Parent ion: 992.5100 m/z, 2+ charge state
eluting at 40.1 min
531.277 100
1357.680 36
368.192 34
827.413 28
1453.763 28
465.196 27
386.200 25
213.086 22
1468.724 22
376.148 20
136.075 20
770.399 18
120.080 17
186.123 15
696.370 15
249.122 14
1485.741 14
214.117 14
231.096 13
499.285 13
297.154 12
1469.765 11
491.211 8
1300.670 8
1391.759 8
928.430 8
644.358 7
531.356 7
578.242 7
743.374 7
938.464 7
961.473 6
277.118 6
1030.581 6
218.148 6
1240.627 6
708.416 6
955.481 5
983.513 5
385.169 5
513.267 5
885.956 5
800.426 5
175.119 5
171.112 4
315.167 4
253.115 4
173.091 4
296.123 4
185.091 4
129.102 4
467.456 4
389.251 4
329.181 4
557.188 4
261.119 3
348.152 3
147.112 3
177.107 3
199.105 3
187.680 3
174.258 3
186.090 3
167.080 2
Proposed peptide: NVTAIQGPGGKWMIPSEAK [fairly high]
Chemical formula: C88H142N24O26S; Calculated mass: 1983.0248 Da; Precursor mass error: -9.7 ppm; Bonds covered: 11 of 18; Protein: Isocitrate dehydrogenase [NAD] subunit alpha, mitochondrial (IDH3A, P50213); Order not shown by the fragments: N1-V2, P8-K11, W12-M13, P15-E17
Fragment ions: {"129.10": "y1-H2O", "147.11": "y1", "167.08": "int(PS-H2O)", "173.09": "int(TA)", "185.09": "int(PS)", "186.12": "a2", "214.12": "b2", "218.15": "y2", "297.15": "b3-H2O", "315.17": "b3", "329.18": "y3-H2O", "368.19": "b4-H2O", "385.17": "int(PSEA)", "386.20": "b4", "499.29": "b5", "513.27": "y5-H2O", "531.28": "y5", "644.36": "y6", "743.37": "y14++", "885.96": "y17++", "961.47": "y8", "983.51": "p-H2O++", "1300.67": "y12", "1357.68": "y13", "1453.76": "b14", "1468.72": "y14-NH3", "1485.74": "y14"}

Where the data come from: The sample material stems from Homo sapiens. Protease for the digest: trypsin. Peptide fragmentation: HCD.